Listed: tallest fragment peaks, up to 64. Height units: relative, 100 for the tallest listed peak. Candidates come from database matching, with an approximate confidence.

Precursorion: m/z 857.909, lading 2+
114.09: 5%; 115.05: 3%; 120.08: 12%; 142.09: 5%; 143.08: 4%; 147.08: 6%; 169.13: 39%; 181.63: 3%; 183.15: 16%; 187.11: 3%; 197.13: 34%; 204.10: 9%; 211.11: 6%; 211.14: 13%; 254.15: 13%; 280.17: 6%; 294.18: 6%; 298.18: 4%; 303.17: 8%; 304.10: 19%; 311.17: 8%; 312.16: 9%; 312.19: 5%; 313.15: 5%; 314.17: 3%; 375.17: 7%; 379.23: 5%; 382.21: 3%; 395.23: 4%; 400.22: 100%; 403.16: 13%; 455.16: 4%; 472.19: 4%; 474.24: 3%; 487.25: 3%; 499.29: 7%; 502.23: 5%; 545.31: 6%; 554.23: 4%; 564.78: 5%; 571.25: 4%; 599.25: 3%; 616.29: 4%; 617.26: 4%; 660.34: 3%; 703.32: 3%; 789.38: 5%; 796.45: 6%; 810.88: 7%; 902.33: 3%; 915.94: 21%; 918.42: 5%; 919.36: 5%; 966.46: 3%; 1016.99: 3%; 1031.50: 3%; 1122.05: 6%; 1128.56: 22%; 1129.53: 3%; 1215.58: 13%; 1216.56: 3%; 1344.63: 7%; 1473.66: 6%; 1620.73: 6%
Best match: GMDVVDMGNPLSVPVGGA
Reliability: 99%
PTMs: none | Theoretical neutral mass: 1713.8066 Da | Explained intensity: 40% | Species: Arabidopsis thaliana | Neutral mass: 1713.803 Da | Cleavage: one end was not made by the enzyme
Labelled peaks:
  147.08 y2 +GA
  204.10 y3 +G
  303.17 y4 +V
  400.22 y5 +P
  499.29 y6 +V
  304.10 b3 +GMD
  403.16 b4 +V
  502.23 b5 +V
  617.26 b6 +D
  919.36 b9 +MGN
  599.25 b6-H2O
  902.33 b9-NH3
  375.17 a4
  474.24 a5
  254.15 PVG internal
  280.17 PLS-H2O internal
  298.18 PLS internal
  311.17 PVGG internal
  314.17 DVV internal
  382.21 GNPL internal

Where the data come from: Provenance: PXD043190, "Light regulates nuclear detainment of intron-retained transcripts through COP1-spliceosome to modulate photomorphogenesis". Biological source: Arabidopsis thaliana. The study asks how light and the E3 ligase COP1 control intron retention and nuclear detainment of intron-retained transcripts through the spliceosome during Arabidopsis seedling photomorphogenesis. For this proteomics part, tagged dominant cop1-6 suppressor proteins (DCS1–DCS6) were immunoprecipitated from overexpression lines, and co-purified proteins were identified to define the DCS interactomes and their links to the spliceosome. Sample details: genotype: DCS2 overexpression (YFP tag); treatment: immunoprecipitation bait DCS2 (YFP tag). The peptides come from proteins digested with trypsin. The instrument was Orbitrap Fusion, and the fragmentation method was HCD.